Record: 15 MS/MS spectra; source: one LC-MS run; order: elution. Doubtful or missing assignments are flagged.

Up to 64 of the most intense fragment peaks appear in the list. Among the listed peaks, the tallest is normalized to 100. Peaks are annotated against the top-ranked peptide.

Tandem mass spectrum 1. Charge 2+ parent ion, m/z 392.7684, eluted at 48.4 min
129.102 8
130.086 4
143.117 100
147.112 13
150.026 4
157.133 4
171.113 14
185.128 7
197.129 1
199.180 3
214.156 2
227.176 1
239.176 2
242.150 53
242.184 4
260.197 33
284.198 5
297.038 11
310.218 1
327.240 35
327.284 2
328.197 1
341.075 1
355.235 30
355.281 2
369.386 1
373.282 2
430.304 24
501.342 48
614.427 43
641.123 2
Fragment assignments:
y(1) +K: 147.112
y(2) +I: 260.197
y(3) +I: 373.282
y(4) +G: 430.304
y(5) +A: 501.342
y(6) +I: 614.427
b(2) +GI: 171.113
b(3) +I: 284.198
b(4) +A: 355.235
y(1)-H2O: 129.102
y(1)-NH3: 130.086
a(2): 143.117
a(4): 327.240
internal IA-CO: 157.133
internal IA: 185.128
internal II-CO: 199.180
internal II: 227.176
internal IAG: 242.150
Potential peptides: {"GIIAGIIK": "probable, 95%"}
Modified residues: none | Precursor mass error: +0.5 ppm

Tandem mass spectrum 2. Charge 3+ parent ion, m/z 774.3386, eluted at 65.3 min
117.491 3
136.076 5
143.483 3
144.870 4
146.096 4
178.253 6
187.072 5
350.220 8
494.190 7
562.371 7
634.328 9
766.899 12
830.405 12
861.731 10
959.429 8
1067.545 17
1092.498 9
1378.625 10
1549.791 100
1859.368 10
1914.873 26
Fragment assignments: -
Potential peptides: unassigned

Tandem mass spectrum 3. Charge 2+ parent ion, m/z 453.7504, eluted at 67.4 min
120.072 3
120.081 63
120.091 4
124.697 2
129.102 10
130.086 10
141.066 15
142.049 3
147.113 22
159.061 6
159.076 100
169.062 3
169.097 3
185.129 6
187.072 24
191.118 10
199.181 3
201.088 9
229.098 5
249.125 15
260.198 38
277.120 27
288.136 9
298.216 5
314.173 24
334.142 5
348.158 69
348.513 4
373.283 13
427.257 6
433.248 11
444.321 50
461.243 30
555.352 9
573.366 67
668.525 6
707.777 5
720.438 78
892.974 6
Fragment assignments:
y(1) +K: 147.113
y(2) +I: 260.198
y(3) +L: 373.283
y(4) +A: 444.321
y(5) +E: 573.366
y(6) +F: 720.438
b(2) +DA: 187.072
b(3) +F: 334.142
y(1)-H2O: 129.102
y(1)-NH3: 130.086
y(5)-H2O: 555.352
b(2)-H2O: 169.062
a(2): 159.076
internal AL: 185.129
internal EA: 201.088
internal FE-CO: 249.125
internal FE: 277.120
internal ALI: 298.216
internal EAL: 314.173
internal AFE: 348.158
internal EALI: 427.257
internal FEAL: 461.243
F immonium: 120.081
Potential peptides: {"DAFEALIK": "secure, 98%"}
Modified residues: none | Precursor mass error: +0.5 ppm

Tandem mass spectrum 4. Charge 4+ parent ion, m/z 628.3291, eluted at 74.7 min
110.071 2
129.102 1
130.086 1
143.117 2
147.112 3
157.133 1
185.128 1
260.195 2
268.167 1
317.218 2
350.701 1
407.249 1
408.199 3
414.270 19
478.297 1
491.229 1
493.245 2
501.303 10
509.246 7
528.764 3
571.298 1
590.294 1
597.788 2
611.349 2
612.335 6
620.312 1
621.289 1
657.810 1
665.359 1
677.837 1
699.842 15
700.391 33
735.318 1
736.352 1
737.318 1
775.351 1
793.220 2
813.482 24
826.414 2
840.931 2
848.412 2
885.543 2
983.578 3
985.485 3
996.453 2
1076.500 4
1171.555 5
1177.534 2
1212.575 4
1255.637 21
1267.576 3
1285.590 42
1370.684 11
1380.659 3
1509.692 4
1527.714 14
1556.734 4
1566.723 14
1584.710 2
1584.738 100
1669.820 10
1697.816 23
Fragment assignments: -
Potential peptides: not identified

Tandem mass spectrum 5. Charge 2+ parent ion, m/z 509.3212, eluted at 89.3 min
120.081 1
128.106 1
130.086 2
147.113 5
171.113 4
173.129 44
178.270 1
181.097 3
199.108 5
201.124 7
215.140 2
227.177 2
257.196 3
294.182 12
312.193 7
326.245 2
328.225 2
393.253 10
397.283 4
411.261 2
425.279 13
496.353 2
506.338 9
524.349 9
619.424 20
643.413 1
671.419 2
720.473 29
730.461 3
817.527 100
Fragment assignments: -
Potential peptides: no peptide assigned

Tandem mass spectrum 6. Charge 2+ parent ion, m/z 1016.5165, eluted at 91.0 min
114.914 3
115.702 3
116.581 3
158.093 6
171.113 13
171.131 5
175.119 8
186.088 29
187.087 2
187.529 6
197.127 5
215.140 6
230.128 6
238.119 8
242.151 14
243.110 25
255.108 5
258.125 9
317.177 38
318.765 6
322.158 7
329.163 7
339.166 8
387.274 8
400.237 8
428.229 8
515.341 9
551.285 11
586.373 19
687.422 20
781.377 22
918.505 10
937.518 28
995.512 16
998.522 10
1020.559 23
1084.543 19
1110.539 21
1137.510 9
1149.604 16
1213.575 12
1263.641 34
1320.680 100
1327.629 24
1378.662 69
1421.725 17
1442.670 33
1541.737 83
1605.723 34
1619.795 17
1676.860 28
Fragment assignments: -
Potential peptides: no reliable match

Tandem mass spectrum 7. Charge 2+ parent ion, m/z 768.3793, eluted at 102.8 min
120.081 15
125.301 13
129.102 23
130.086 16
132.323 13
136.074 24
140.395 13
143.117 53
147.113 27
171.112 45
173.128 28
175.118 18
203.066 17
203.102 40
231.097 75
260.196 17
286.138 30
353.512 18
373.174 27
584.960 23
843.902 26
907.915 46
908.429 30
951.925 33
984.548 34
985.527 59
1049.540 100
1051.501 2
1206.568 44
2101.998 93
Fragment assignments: -
Potential peptides: not identified

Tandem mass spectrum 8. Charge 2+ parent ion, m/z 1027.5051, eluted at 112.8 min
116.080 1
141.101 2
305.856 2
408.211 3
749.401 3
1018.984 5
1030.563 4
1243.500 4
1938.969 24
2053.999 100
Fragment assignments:
b(16): 1938.969
prec-NH3++: 1018.984
prec: 2053.999
Potential peptides: {"DFLRTFQELIERDSGMP": "uncertain, 50%"}

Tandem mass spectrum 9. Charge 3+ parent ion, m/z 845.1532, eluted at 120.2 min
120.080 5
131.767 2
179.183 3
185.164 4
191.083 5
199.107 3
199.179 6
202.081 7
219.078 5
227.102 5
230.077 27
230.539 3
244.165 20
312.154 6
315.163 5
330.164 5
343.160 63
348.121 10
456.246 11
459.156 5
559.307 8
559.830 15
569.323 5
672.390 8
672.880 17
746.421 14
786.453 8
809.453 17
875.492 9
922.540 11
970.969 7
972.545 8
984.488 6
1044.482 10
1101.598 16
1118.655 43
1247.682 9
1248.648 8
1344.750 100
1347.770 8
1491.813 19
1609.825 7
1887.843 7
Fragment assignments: -
Potential peptides: unassigned
A peptide near this m/z would explain some peaks: NDIILESMEFPEPVIHLSVEPK/3 at m/z 846.11, with b(2) 230.077, y(2) 244.165, b(3) 343.160, b(4) 456.246, y(5) 559.307, y(6) 672.390, y(7) 809.453, y(8) 922.540, y(10) 1118.655, y(12) 1344.750, y(13) 1491.813

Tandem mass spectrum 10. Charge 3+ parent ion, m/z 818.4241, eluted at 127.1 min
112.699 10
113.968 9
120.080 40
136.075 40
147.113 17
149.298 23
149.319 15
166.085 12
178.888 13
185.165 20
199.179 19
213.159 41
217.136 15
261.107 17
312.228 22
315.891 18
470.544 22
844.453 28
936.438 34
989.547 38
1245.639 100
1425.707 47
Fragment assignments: -
Potential peptides: unknown

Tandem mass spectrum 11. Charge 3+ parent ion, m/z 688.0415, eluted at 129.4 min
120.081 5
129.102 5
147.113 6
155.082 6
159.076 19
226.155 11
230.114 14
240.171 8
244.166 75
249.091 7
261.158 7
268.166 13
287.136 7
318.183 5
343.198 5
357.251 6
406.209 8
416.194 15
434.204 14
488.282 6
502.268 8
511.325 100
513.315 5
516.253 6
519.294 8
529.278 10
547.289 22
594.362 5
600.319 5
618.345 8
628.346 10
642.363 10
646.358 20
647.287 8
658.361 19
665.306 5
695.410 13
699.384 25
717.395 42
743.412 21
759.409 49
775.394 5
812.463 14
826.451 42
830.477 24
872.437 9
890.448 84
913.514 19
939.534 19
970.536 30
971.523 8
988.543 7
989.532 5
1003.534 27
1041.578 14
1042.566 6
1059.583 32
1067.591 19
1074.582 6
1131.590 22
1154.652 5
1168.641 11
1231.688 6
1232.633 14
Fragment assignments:
y(1) +K: 147.113
y(2) +P: 244.166
y(3) +L: 357.251
y(5) +PG: 511.325
y(6) +M(ox): 658.361
y(7) +T: 759.409
y(8) +M: 890.448
y(9) +I: 1003.534
y(9)++: 502.268
y(11) +GA: 1131.590
y(12) +T: 1232.633
b(2) +TG: 159.076
b(3) +A: 230.114
b(4) +G: 287.136
b(5) +F: 434.204
b(6) +I: 547.289
b(7) +V: 646.358
b(8) +A: 717.395
b(9) +L: 830.477
b(11) +TG: 988.543
b(12) +A: 1059.583
y(1)-H2O: 129.102
y(2)-H2O: 226.155
y(6)-CH4SO: 594.362
y(7)-CH4SO: 695.410
y(8)-CH4SO: 826.451
y(8)-H2O: 872.437
y(9)-CH4SO: 939.534
y(11)-CH4SO: 1067.591
y(12)-CH4SO: 1168.641
b(5)-H2O: 416.194
b(6)-H2O: 529.278
b(7)-H2O: 628.346
b(8)-H2O: 699.384
b(9)-H2O: 812.463
b(10)-H2O: 913.514
b(11)-H2O: 970.536
b(12)-H2O: 1041.578
b(13)-H2O: 1154.652
a(5): 406.209
a(6): 519.294
internal PG: 155.082
internal TM(ox): 249.091
internal FI: 261.158
internal PGL: 268.166
internal GFI: 318.183
internal ALTG: 343.198
F immonium: 120.081
Potential peptides: {"TGAGFIVALTGAIMTM(ox)PGLPK": "favoured, 75%", "TGAGFIVALTGAIM(ox)TMPGLPK": "outside chance, 20%"}

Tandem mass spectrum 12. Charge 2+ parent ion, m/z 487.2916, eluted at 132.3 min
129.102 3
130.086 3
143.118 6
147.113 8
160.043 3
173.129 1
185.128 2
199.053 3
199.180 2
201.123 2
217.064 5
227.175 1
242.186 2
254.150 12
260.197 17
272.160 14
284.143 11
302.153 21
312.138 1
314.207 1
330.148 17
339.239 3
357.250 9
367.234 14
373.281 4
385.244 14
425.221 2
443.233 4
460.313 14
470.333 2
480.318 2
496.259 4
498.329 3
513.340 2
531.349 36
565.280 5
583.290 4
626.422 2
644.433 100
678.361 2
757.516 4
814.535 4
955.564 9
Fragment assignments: -
Potential peptides: no confident match

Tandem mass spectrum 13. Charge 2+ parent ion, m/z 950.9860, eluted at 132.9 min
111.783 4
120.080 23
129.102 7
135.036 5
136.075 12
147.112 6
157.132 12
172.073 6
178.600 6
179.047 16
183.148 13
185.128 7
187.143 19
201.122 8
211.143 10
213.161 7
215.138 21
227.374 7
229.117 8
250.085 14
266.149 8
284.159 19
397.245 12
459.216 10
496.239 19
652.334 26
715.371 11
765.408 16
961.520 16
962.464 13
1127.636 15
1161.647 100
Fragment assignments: -
Potential peptides: no reliable match

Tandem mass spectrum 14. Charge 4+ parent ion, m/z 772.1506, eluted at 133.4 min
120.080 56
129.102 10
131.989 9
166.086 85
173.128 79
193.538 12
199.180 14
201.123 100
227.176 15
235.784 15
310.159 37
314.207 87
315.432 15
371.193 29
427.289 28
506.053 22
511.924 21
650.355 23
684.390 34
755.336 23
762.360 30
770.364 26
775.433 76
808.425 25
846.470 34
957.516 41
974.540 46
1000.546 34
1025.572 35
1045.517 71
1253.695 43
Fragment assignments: -
Potential peptides: no peptide assigned

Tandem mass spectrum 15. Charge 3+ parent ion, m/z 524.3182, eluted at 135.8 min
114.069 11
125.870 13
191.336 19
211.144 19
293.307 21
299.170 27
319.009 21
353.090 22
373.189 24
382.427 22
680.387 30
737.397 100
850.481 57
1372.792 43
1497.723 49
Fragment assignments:
y(6): 680.387
y(7) +G: 737.397
y(8) +L: 850.481
b(4): 299.170
internal PI: 211.144
internal GMIA: 373.189
Potential peptides: {"AGAVVPILLGMIAAFK": "probable, 90%"}
Modified residues: none | Precursor mass error: +0.7 ppm

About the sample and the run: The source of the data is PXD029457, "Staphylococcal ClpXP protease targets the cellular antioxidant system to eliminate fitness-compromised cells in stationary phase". Sample origin: Staphylococcus aureus. The study asks how Staphylococcus aureus maintains population fitness in stationary phase after growth with excess glucose, proposing that acetate-induced protein damage triggers ClpXP-dependent cell death by degrading antioxidant capacity. Proteomes of a clpP mutant and wild type were compared in stationary phase, with three biological replicates per group. Protease for the digest: trypsin. Spectra were acquired on Orbitrap Fusion Lumos.